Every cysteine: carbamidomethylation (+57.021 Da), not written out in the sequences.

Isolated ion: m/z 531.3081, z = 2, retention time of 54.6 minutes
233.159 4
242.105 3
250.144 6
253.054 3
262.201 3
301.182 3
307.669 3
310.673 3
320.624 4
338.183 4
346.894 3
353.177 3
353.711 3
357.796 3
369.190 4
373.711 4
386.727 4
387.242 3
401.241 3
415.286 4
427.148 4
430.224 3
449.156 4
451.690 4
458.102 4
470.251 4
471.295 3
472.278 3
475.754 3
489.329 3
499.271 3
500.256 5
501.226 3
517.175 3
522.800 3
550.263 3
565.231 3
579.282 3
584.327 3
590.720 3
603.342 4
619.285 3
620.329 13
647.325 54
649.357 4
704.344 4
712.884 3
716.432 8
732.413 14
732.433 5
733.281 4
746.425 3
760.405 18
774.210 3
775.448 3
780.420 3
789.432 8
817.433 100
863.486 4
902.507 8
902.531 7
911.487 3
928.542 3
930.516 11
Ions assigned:
415.286 → y4
500.256 → b5
647.325 → b6 +F
760.405 → b7 +I
817.433 → b8 +G
930.516 → b9 +I
732.413 → a7
789.432 → a8
522.800 → precursor-NH3++
First choice: RQGASFIGIL (50%); or RQGASFLGIL (50%)
Measured neutral mass: 1060.602 Da

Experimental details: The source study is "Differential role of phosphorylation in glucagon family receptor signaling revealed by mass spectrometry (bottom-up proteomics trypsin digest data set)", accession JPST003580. The sample was prepared from Homo sapiens. Peptides were generated by digestion with trypsin.